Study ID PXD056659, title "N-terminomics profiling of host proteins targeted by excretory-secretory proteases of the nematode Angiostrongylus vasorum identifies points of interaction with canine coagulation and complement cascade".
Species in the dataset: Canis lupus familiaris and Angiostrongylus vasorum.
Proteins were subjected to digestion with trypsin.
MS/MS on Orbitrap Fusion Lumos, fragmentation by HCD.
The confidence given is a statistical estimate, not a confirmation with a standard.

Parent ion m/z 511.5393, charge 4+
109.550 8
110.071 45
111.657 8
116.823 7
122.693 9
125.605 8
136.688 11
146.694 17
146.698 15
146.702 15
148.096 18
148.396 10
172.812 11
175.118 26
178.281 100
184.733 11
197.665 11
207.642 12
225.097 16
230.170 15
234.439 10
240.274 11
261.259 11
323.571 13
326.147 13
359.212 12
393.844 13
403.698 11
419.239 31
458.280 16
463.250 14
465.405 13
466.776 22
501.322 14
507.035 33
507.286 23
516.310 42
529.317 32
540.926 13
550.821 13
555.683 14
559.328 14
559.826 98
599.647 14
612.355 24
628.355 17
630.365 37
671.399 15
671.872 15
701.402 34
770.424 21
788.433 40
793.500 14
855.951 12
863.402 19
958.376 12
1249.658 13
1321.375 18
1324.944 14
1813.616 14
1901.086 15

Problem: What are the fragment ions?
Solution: 175.118 (y1); 466.776 (y6^2+); 516.310 (y7^2+); 559.826 (y8^2+); 628.355 (y9^2+); 419.239 (y9^3+); 671.872 (y10^2+); 359.212 (b1); 458.280 (b2); 529.317 (b3); 630.365 (b4); 701.402 (b5); 788.433 (b6); 463.250 (b7^2+); 550.821 (y8-H2O^2+); 612.355 (b4-H2O); 770.424 (b6-H2O); 501.322 (a3); 507.035 (parent-H2O^4+); 507.286 (parent-NH3^4+); 225.097 (int SH); 671.399 (int K(tmt)QGQ); 110.071 (imm. H); 230.170 (cleaved tag)

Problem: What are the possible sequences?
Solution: (tmt)-EVATASHSVSK(tmt)QGQR (confidence 99%)

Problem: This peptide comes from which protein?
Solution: Fc receptor like 2 (LOC490399, A0A8C0YZN7, Canis lupus), residues 220 to 234.

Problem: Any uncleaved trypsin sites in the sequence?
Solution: After K11; 1 in total.